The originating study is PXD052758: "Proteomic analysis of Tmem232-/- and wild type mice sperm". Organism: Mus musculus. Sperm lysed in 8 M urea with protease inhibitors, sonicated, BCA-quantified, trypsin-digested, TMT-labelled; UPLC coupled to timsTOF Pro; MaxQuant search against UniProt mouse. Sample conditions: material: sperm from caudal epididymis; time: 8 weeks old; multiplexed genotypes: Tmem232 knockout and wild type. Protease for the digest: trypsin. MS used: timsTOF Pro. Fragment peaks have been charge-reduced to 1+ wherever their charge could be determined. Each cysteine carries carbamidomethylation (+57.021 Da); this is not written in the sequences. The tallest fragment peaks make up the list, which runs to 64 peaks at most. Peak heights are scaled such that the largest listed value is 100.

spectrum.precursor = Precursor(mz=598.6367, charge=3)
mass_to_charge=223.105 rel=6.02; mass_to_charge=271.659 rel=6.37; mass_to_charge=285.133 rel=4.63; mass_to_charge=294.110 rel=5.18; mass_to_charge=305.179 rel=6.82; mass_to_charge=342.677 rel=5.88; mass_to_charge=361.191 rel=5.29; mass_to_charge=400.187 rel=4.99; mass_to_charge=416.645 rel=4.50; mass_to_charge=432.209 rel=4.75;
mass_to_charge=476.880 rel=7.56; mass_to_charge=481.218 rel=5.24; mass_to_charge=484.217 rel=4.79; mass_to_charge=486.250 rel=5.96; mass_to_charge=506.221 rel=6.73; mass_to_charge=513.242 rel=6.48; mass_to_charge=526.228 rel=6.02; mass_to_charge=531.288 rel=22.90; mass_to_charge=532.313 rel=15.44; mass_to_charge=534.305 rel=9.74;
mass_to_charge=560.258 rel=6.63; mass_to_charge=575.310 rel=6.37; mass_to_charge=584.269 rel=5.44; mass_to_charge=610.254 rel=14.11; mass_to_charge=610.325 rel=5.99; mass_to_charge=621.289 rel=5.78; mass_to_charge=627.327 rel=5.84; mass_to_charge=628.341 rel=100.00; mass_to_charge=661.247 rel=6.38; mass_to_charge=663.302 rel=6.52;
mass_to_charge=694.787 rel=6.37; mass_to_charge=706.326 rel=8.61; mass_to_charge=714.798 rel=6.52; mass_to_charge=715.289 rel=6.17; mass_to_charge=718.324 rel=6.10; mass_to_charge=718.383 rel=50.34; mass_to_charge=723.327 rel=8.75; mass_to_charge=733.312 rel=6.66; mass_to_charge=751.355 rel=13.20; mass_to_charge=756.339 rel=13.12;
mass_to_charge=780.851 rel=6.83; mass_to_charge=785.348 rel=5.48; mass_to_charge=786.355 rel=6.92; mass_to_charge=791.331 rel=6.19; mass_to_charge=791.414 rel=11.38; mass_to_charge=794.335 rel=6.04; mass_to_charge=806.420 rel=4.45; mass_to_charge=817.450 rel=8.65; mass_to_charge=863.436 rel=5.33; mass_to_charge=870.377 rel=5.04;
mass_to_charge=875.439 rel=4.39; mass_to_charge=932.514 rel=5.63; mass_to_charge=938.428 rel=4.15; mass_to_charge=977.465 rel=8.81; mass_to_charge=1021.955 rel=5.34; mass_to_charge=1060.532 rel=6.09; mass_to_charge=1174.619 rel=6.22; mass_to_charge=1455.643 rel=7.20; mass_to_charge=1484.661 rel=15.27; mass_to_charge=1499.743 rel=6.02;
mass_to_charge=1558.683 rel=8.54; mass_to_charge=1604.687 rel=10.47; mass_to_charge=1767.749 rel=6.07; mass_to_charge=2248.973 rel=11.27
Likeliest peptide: LSKEEFENVWNLASK [90%]
Modifications: none
Molecular formula: C81H124N20O26
Theoretical neutral mass: 1792.8996 Da
Cleavages seen: 6 of 14
Organism: Mus musculus
Measured neutral mass: 1792.888 Da
Residues whose order the peaks leave open: L1-F6, N11-L12, A13-K15
Matched peaks: 305.179 y3 +ASK, 532.313 y5 +NL, 718.383 y6 +W, 817.450 y7 +V, 1060.532 y9 +EN, 432.209 b7^2+